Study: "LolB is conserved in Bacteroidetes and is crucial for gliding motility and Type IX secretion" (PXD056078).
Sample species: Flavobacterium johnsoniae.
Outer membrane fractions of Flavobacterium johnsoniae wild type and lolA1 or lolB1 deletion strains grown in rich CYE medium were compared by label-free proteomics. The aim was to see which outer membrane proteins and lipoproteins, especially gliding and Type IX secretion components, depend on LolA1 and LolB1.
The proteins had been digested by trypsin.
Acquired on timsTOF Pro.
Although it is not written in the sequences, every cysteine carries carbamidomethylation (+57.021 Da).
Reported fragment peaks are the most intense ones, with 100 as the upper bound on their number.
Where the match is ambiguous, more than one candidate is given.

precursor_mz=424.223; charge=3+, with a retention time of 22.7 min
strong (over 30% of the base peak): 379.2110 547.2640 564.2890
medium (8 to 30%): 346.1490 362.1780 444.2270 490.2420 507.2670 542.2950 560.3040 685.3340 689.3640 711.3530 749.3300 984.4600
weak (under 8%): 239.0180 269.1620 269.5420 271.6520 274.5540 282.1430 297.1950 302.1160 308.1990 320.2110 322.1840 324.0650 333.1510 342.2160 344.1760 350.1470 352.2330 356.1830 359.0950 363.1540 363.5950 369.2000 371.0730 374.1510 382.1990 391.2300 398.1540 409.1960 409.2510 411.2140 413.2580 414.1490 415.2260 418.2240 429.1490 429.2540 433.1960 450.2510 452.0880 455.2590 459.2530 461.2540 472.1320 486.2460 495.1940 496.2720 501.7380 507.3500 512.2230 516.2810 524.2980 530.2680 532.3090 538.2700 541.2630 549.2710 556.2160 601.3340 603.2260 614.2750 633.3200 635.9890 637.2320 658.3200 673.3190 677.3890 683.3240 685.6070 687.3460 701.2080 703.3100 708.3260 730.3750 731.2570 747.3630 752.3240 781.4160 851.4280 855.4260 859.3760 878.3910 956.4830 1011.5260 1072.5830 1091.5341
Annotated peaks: 322.18 (y2), 379.21 (y3), 507.27 (y4), 564.29 (y5), 711.35 (y6), 356.18 (y6²⁺), 855.43 (y8), 560.30 (b6), 362.18 (y3-NH3), 490.24 (y4-NH3), 547.26 (y5-NH3), 297.20 (b3-H2O), 455.26 (b5-H2O), 542.30 (b6-H2O), 271.65 (b6-H2O²⁺), 689.36 (b7-H2O), 747.36 (b8-NH3), 532.31 (a6), 418.22 (prec-H2O³⁺)
Putative IDs: {"KSVTGSFGQGFR": "almost certain, 99%"}
Modified residues: none | Chemical formula: C56H87N17O17 | Calculated monoisotopic mass: 1269.6466 Da | Intensity explained: 49% | Cleavages seen: 6 of 11 | Protein match: Outer membrane protein beta-barrel domain-containing protein (Fjoh_1311, A5FKD0) | Protein positions: 69-80 | Organism: Flavobacterium johnsoniae